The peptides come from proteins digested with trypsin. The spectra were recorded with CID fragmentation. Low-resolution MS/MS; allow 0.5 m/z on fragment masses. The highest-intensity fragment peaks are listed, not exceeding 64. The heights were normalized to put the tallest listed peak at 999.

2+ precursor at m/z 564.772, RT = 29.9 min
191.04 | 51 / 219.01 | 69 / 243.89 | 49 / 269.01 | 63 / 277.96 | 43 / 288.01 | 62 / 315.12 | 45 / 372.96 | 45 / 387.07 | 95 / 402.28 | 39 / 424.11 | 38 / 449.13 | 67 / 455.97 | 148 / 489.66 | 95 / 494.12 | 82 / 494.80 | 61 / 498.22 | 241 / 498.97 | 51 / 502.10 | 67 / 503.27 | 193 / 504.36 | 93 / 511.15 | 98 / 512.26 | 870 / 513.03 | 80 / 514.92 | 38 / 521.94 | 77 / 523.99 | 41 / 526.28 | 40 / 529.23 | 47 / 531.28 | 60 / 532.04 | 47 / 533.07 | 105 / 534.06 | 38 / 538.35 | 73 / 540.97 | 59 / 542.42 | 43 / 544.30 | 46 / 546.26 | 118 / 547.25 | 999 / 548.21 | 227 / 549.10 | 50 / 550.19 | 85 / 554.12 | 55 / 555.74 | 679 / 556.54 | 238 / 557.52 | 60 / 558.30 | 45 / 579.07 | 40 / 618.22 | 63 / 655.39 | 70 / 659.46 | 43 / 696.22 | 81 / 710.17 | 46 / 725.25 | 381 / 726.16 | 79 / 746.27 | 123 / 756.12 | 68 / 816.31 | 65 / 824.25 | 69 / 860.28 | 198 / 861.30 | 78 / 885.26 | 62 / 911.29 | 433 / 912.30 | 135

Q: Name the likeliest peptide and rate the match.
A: KALSSMGANYS, 0.95

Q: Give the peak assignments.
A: 512.26 = b10^2; 555.74 = parent-18^2; 860.28 = b9; 746.27 = b8; 511.15 = y5; 494.12 = y5-17; 861.30 = b9 iso1; 816.31 = y8; 618.22 = b6; 269.01 = y2

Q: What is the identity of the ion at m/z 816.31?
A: That's y8 at m/z 816.31, in other words the last 8 residues (SSMGANYS), charge 1+.

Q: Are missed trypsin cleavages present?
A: The enzyme failed to cut after K1, giving a count of 1.

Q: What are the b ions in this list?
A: b6, b8, b9 and b10.

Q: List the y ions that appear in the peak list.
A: y2, y5 and y8.